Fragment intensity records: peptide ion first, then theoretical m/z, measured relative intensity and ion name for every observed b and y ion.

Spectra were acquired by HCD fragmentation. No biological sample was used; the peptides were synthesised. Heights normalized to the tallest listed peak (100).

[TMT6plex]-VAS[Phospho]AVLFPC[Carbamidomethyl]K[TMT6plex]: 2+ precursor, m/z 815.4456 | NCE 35
329.2386 38 b1
376.2757 29 y1
400.2757 25 b2
536.3064 5 y2
633.3591 100 y3
737.3796 9 b5
780.4276 33 y4
850.4637 5 b6
893.5116 15 y5
992.5800 6 y6
997.5321 3 b7
1063.6172 6 y7

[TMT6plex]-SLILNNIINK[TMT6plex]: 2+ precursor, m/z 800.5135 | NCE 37
317.2022 56 b1
376.2757 37 y1
430.2863 100 b2
490.3187 65 y2
543.3704 100 b3
603.4027 55 y3
656.4544 46 b4
716.4868 17 y4
770.4974 32 b5
830.5297 23 y5
884.5403 58 b6
944.5726 36 y6
997.6243 38 b7
1057.6567 41 y7
1110.7084 17 b8
1170.7407 16 y8
1224.7513 6 b9
1283.8248 7 y9

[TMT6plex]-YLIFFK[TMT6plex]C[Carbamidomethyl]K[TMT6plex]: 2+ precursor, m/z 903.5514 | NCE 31
376.2757 38 y1
393.2336 57 b1
506.3176 77 b2
520.8200 10 y4^2+
536.3064 27 y2
594.3542 15 y5^2+
619.4017 75 b3
635.9019 6 b6^2+
650.8962 13 y6^2+
707.4382 24 y7^2+
715.9172 10 b7^2+
766.4701 39 b4
893.5643 34 y3
913.5385 25 b5
1040.6327 54 y4
1187.7010 100 y5
1270.7964 23 b6
1300.7852 47 y6
1413.8693 41 y7

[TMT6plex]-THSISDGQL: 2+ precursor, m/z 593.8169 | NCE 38
132.1019 16 y1
331.2179 15 b1
334.7001 20 b4^2+
378.2161 25 b5^2+
435.7296 90 b6^2+
464.2403 46 b7^2+
468.2768 52 b2
528.2696 22 b8^2+
555.3088 100 b3
668.3929 41 b4
755.4249 19 b5
870.4518 29 b6
927.4733 21 b7

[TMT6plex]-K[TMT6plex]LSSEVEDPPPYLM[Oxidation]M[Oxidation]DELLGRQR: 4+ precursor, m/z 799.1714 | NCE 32
175.1190 4 y1
294.2177 2 b1^2+
303.1775 2 y2
350.7597 3 b2^2+
371.7378 4 y6^2+
394.2757 5 b3^2+
436.2591 16 y7^2+
437.7917 3 b4^2+
502.3130 19 b5^2+
551.8472 13 b6^2+
584.2920 2 y14^3+
616.3685 12 b7^2+
616.6429 2 y15^3+
673.8820 100 b8^2+
722.4084 11 b9^2+
770.9348 2 b10^2+
827.4080 1 y13^2+
871.5108 2 y7
875.9344 2 y14^2+
900.9929 2 b12^2+
924.4608 16 y15^2+
1003.6188 1 b5
1346.7567 6 b8

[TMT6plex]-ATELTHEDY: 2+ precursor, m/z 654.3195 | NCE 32
182.0812 8 y1
297.1081 3 y2
301.2073 3 b1
402.2550 3 b2
426.1507 1 y3
441.7478 38 b6^2+
506.2691 51 b7^2+
531.2976 24 b3
563.2096 17 y4
563.7825 90 b8^2+
644.3817 42 b4
664.2573 4 y5
745.4293 100 b5
777.3414 1 y6
882.4882 8 b6

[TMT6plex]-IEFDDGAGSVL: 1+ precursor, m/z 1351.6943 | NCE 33
343.2543 35 b1
472.2969 53 b2
619.3653 19 b3
734.3922 61 b4
849.4192 100 b5
906.4406 29 b6
977.4777 31 b7
1034.4993 22 b8
1121.5312 37 b9
1220.5996 18 b10